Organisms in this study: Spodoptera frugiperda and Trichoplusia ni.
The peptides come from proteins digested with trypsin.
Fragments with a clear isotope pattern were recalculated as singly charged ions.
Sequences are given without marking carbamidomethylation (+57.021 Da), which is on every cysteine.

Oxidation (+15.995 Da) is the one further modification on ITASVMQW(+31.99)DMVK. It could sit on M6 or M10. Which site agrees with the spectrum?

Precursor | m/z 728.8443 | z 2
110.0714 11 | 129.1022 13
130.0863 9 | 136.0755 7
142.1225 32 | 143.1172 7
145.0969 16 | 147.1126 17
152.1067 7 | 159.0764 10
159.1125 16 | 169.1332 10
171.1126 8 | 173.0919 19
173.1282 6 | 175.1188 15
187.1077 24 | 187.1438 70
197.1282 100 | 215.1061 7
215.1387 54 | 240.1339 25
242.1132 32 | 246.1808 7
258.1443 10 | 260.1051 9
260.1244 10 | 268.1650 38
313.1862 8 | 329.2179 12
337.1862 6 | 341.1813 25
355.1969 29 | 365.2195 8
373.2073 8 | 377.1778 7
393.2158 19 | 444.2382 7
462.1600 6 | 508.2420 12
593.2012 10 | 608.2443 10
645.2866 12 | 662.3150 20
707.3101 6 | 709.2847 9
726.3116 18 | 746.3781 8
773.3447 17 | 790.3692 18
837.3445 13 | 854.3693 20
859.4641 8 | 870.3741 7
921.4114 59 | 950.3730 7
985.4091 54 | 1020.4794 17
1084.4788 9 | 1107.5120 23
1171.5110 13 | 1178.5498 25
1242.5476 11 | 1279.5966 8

The modification resides on M10; written in full, ITASVMQW(+31.99)DM(+15.99)VK. Judged by y3 at 393.2158, y5 at 726.3116 and y6 at 854.3693, the fit is to M10 and not to M6.

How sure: 0.90
Fragment matches:
  129.1022 y1-H2O
  130.0863 y1-NH3
  145.0969 internal TA-CO
  147.1126 y1
  159.0764 internal AS
  159.1125 internal SV-CO
  173.0919 internal TA
  187.1077 internal SV
  187.1438 a2
  197.1282 b2-H2O
  215.1387 b2
  240.1339 internal ASV-H2O
  242.1132 internal TAS-H2O
  246.1808 y2
  258.1443 internal ASV
  260.1051 internal MQ
  260.1244 internal TAS
  268.1650 b3-H2O
  329.2179 y3-CH4SO
  355.1969 b4-H2O
  373.2073 b4
  393.2158 y3
  462.1600 internal QW(+31.99)D
  508.2420 y4
  593.2012 internal MQW(+31.99)D
  662.3150 y5-CH4SO
  709.2847 y5-NH3
  726.3116 y5
  790.3692 y6-CH4SO
  837.3445 y6-NH3
  854.3693 y6
  921.4114 y7-CH4SO
  985.4091 y7
  1020.4794 y8-CH4SO
  1084.4788 y8
  1107.5120 y9-CH4SO
  1171.5110 y9
  1178.5498 y10-CH4SO
  1242.5476 y10
  1279.5966 y11-CH4SO